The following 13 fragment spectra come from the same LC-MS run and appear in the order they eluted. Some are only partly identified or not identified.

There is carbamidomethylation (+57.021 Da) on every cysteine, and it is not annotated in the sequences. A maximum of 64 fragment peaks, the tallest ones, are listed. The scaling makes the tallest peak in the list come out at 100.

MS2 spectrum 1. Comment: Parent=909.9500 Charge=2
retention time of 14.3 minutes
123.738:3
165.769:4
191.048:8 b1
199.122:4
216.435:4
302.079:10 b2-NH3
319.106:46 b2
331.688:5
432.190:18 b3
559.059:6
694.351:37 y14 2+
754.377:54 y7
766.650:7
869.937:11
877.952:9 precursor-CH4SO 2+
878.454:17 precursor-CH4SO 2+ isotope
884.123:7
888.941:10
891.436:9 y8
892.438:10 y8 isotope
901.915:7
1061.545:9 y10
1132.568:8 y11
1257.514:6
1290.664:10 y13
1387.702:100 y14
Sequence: (+43.01)-M(+15.99)QLPSAAGLHPTGHQSK [99%]

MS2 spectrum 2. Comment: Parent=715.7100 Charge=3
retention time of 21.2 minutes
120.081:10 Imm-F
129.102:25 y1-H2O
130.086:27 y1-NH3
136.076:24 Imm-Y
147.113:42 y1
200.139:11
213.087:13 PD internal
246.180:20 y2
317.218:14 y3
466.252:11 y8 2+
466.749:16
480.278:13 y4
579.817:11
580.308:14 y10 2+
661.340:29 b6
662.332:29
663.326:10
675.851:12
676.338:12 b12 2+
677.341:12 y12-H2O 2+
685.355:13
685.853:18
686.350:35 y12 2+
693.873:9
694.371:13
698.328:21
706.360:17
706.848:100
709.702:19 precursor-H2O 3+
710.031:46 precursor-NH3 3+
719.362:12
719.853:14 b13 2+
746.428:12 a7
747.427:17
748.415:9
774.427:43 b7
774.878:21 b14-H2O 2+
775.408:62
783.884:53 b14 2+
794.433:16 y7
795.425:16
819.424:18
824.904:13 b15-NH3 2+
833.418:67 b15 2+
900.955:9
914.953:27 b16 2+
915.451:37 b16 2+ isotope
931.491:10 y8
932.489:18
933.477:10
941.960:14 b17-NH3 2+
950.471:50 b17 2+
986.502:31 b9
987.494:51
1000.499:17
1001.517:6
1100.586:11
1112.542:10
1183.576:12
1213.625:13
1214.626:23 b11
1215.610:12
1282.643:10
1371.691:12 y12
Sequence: RFTAQGLPDLN(+0.98)HSQVYAVK [60%]; RFTAQGLPDLNHSQ(+0.98)VYAVK [25%]; RFTAQ(+0.98)GLPDLNHSQVYAVK [10%]

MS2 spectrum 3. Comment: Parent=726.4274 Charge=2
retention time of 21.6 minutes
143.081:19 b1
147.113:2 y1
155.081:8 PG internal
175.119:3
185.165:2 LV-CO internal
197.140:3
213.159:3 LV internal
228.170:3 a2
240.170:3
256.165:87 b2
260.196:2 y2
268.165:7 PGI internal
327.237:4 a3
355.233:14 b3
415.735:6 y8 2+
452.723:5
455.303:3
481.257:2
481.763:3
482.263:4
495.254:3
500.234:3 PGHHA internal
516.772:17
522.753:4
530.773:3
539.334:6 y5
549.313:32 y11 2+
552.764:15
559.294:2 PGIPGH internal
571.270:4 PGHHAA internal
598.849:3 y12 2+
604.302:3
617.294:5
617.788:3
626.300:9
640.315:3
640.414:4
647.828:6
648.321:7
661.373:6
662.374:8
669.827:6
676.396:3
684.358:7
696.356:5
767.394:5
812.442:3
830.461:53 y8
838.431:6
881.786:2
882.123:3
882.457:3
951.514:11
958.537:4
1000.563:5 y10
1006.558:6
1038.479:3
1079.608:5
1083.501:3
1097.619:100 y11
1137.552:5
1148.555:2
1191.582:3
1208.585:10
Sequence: (+43.01)-VLVPGIPGHHAAIK [99%]

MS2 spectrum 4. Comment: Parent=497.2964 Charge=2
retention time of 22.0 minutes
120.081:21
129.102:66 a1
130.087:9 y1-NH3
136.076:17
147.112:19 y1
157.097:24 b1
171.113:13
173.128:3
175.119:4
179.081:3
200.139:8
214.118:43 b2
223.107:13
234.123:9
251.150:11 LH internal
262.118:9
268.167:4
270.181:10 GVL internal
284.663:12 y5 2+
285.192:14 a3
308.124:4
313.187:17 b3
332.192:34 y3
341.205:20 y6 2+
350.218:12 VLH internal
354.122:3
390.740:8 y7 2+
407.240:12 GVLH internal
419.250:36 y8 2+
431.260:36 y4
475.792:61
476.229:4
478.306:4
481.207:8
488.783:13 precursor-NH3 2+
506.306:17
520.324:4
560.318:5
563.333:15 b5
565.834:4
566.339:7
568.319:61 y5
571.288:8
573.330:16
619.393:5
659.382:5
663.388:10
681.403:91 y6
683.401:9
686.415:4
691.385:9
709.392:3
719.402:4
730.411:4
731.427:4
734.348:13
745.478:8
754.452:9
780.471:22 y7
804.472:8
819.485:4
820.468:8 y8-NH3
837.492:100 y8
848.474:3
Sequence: (+43.01)-LGVLHVGQK [99%]

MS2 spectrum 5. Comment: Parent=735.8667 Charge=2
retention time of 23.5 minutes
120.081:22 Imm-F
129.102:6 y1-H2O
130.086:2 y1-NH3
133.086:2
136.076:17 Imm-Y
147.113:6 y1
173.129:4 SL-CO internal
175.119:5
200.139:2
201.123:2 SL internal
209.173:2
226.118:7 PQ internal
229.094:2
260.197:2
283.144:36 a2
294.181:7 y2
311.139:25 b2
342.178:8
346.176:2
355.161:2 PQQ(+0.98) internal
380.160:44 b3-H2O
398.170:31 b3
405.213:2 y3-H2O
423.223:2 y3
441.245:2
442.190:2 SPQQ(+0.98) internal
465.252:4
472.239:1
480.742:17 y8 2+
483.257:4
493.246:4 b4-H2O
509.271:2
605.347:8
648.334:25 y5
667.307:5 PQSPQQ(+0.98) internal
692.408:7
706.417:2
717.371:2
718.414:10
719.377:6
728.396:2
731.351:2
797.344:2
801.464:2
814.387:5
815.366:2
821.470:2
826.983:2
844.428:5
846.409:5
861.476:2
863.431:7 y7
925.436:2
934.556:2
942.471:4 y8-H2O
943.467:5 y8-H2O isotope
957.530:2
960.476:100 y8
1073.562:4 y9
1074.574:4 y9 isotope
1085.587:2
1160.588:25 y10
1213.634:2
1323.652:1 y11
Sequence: FYSLPQSPQQ(+0.98)FK [90%]; FYSLPQSPQ(+0.98)QFK [5%]

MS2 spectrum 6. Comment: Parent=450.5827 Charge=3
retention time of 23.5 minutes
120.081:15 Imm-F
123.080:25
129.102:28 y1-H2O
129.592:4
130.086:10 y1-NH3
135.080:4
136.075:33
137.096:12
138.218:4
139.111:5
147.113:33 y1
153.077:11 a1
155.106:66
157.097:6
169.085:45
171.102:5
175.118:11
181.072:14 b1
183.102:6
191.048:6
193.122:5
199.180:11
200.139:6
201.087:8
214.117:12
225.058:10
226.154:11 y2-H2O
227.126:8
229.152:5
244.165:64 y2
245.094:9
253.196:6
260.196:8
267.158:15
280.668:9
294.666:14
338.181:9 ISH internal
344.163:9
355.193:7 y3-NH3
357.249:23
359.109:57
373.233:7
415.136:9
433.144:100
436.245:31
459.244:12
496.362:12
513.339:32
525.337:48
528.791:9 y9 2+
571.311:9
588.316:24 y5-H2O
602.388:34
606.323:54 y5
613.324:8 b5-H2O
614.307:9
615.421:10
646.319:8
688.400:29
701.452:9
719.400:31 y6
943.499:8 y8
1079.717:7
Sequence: (+43.01)-HIISHLFSQPK [99%]

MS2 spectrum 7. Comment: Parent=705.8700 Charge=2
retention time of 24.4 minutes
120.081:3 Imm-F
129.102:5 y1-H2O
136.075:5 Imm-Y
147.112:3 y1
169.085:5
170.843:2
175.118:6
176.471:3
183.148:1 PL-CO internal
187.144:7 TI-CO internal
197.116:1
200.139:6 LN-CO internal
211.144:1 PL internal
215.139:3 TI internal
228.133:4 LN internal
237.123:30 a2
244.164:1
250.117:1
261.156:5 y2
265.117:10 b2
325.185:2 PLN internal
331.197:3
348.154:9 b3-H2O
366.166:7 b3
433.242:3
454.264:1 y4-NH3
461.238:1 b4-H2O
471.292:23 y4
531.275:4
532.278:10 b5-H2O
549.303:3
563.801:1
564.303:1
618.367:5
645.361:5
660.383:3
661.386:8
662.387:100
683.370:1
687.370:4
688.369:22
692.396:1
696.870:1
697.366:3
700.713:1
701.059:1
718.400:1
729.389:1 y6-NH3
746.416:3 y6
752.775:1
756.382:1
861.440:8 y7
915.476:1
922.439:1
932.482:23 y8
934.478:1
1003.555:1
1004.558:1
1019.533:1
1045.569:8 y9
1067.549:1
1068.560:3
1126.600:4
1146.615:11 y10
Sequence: TYTIAN(+0.98)QFPLNK [95%]

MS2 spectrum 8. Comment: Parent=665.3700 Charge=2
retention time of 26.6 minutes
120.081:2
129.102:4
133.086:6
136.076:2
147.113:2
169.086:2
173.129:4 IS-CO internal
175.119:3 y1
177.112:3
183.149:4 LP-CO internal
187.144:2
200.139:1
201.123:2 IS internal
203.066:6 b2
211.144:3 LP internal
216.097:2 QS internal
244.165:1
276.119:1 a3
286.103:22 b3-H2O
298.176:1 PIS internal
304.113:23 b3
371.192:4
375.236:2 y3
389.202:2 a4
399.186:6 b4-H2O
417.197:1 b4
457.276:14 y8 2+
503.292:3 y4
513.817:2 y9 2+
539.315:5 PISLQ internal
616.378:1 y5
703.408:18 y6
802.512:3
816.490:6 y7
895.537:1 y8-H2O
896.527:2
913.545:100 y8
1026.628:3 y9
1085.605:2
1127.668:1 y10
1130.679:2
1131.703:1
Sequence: SN(+0.98)TLPISLQSIR [99%]

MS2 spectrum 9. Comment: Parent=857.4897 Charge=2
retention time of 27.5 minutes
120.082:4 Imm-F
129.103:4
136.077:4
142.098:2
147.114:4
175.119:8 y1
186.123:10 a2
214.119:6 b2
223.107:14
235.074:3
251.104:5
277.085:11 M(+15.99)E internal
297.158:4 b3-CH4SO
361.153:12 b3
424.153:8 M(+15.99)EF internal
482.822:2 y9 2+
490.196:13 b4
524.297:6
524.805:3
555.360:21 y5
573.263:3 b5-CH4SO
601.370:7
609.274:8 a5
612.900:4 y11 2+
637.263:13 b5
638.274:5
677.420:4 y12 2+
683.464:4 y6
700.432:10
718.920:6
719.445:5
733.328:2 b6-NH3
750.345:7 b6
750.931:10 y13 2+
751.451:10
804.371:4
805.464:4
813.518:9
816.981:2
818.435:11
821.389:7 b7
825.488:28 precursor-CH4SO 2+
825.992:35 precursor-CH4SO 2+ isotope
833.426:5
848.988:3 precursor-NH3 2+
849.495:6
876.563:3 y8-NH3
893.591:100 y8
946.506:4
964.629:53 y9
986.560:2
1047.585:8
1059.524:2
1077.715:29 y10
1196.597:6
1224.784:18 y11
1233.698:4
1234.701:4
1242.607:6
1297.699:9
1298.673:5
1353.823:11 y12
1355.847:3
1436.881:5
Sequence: NVM(+15.99)EFLAPLKPVAIR [99%]

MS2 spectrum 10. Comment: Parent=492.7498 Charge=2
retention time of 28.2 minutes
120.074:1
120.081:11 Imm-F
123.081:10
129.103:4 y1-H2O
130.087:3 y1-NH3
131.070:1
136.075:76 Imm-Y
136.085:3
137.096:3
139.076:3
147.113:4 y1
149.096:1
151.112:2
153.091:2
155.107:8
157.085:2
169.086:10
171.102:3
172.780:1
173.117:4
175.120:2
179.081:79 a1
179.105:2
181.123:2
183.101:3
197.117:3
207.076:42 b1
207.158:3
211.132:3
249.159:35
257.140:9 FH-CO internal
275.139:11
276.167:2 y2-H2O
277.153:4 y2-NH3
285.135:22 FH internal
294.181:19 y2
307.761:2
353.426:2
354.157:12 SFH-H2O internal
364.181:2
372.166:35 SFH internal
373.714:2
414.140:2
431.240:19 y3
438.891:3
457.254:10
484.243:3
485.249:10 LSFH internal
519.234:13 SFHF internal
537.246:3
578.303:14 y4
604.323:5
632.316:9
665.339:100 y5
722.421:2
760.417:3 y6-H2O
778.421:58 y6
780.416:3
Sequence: (+43.01)-YLSFHFK [99%]

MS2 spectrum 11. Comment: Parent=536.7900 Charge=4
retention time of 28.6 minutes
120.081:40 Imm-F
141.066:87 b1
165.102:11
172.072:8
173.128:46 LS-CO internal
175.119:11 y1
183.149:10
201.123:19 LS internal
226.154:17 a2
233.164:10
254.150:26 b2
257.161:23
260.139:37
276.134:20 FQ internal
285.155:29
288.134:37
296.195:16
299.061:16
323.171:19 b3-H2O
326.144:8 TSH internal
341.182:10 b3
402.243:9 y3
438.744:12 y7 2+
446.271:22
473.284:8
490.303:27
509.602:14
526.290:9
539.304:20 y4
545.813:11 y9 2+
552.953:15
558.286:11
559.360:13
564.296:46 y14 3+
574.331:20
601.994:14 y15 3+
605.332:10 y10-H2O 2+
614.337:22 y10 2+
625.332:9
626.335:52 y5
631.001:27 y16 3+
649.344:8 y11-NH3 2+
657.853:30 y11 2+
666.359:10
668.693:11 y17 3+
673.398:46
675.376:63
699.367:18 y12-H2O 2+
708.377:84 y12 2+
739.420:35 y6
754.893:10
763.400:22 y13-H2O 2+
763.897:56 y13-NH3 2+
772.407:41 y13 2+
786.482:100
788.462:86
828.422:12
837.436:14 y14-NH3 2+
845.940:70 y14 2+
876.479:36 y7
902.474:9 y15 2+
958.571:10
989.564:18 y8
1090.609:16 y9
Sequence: (+43.01)-PLSLFQTSHTLHLSHLNR [99%]

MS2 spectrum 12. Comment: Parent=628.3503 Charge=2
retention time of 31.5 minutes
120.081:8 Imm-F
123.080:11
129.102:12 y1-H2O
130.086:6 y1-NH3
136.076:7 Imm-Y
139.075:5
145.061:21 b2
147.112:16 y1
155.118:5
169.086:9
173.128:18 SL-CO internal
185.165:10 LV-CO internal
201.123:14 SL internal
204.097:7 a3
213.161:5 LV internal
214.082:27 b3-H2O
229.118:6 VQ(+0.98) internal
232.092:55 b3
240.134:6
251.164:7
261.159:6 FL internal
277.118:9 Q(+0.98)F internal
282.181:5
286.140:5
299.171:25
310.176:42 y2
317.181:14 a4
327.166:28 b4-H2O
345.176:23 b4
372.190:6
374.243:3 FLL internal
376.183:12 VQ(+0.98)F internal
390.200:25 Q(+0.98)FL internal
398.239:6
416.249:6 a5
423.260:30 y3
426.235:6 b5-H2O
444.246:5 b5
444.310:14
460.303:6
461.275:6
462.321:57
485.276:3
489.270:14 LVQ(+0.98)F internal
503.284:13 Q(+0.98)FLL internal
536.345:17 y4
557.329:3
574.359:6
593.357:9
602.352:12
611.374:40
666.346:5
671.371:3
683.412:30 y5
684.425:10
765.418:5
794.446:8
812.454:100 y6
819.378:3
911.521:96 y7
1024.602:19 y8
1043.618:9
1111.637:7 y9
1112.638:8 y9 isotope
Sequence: SGSLVQ(+0.98)FLLYK [99%]

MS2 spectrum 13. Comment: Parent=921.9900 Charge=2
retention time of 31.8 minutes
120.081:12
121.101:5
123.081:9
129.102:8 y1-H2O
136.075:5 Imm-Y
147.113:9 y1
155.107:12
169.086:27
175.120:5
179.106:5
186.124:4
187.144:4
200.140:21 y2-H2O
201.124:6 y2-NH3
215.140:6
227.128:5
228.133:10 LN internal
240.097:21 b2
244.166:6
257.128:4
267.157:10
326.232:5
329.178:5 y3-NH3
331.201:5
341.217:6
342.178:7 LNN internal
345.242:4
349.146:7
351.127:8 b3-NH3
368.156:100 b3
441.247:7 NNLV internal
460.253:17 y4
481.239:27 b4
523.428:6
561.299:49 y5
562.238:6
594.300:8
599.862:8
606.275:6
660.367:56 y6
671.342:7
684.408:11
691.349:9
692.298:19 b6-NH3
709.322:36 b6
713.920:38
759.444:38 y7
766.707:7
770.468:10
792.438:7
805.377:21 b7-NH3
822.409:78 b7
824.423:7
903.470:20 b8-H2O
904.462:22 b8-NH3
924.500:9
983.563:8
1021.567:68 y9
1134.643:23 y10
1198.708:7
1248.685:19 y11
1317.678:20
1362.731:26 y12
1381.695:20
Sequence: (-17.03)-QQQLNNLVYVVTNQAK [99%]

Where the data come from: Organism: Homo sapiens. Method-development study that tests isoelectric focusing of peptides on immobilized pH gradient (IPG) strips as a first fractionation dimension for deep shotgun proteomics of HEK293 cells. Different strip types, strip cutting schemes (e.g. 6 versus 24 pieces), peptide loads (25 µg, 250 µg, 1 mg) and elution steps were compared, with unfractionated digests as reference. Sample details: run type: fraction series; strain: HEK293; material: cells; fraction: 18. Enzyme: trypsin. Acquired with HCD fragmentation.